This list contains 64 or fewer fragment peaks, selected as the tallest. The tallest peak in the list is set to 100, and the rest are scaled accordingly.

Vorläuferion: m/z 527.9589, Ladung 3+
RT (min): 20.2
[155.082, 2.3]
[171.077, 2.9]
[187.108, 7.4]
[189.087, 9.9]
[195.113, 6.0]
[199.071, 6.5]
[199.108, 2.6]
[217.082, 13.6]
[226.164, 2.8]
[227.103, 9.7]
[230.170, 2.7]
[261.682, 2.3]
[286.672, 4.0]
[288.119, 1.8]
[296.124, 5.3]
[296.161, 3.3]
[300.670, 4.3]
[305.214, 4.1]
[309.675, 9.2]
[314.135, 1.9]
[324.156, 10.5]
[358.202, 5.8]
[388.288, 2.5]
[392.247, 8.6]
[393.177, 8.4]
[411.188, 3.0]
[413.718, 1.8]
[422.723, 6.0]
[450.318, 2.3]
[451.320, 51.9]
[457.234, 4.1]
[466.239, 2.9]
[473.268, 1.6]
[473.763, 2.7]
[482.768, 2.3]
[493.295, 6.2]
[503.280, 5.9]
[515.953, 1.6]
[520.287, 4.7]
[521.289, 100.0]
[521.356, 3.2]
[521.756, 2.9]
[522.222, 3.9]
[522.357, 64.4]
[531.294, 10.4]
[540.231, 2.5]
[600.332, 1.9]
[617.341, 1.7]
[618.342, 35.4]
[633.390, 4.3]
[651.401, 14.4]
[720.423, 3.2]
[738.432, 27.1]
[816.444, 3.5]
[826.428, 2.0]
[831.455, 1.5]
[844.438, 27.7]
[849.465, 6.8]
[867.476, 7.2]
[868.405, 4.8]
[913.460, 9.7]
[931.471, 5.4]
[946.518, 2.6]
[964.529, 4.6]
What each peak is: 189.087 (internal ES-CO), 195.113 (internal PP), 199.071 (internal ES-H2O), 199.108 (internal EP-CO), 217.082 (internal ES), 226.164 (y(1)(2+)), 227.103 (internal EP), 261.682 (y(2)(2+)), 288.119 (internal SEA), 296.124 (internal PES-H2O), 305.214 (whole tag), 314.135 (internal PES), 324.156 (internal EPP), 392.247 (b(1)), 411.188 (internal PPES), 451.320 (y(1)), 473.763 (y(6)-H2O(2+)), 482.768 (y(6)(2+)), 493.295 (a(2)), 503.280 (b(2)-H2O), 521.289 (b(2)), 522.357 (y(2)), 531.294 (y(7)(2+)), 540.231 (internal PPESE), 600.332 (b(3)-H2O), 618.342 (b(3)), 633.390 (y(3)-H2O), 651.401 (y(3)), 720.423 (y(4)-H2O), 738.432 (y(4)), 816.444 (a(5)), 826.428 (b(5)-H2O), 844.438 (b(5)), 849.465 (y(5)-H2O), 867.476 (y(5)), 913.460 (b(6)-H2O), 931.471 (b(6)), 946.518 (y(6)-H2O), 964.529 (y(6))
Candidate peptides:
#1 (tmtpro)-SEPPESEAK(tmtpro)	0.99
Formula: C56[13C]14H114N12[15N]4O24
Mass error: +0.4 ppm
Matched intensity: 84%
Bonds covered: 8 of 8
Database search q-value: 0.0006
Source protein: Neural cell adhesion molecule 1 (Ncam1, P13595)
Location: 1084-1092
Organism: Mus musculus
Neutral mass: 1580.855 Da

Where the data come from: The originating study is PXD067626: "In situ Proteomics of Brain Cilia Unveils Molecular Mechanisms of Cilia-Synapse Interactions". This sample is of Mus musculus origin. Sample details: extract: streptavidin-enriched biotinylated proteins; fraction: fraction 1. Protease for the digest: trypsin. Frag. method: HCD.